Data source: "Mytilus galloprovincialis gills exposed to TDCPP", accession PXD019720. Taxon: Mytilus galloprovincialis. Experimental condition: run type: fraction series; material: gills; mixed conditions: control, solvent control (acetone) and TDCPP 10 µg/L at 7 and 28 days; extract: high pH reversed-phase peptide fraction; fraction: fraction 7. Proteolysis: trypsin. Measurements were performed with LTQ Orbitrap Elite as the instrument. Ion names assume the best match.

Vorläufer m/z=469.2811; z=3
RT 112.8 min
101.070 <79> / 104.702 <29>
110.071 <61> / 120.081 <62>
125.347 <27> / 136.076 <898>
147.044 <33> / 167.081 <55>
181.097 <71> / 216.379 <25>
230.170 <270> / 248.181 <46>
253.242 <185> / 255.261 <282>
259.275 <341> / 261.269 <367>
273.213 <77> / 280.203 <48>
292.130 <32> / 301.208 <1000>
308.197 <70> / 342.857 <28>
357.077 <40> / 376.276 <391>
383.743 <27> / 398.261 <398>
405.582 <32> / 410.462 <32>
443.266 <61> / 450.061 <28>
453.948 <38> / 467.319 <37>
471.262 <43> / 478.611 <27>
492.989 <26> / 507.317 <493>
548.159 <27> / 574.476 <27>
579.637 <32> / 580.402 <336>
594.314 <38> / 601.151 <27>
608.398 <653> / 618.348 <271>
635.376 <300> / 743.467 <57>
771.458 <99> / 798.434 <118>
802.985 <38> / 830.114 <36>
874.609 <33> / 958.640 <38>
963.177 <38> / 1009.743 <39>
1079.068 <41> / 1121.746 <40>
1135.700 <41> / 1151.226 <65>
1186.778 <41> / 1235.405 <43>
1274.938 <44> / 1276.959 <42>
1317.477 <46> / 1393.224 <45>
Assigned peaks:
101.070 → immonium Q
136.076 → immonium Y
230.170 → intact tag
273.213 → a1
292.130 → YQ internal
301.208 → b1
308.197 → PPL internal
376.276 → y1
398.261 → b2
467.319 → a3
471.262 → PPLY internal
507.317 → y2
580.402 → a4
608.398 → b4
618.348 → y3-17
635.376 → y3
743.467 → a5
771.458 → b5
798.434 → y4
Best hit: (+229.16)-APPLYQMK(+229.16) (prob. 0.99)
Elemental formula: C60[13C]8H110N12[15N]2O15S
Monoisotopic mass: 1404.8205 Da
Share of listed intensity explained: 67%
From protein: 60S ribosomal protein L18a (MGAL_10B061238, A0A8B6F3Z0)
Protein positions: 24-31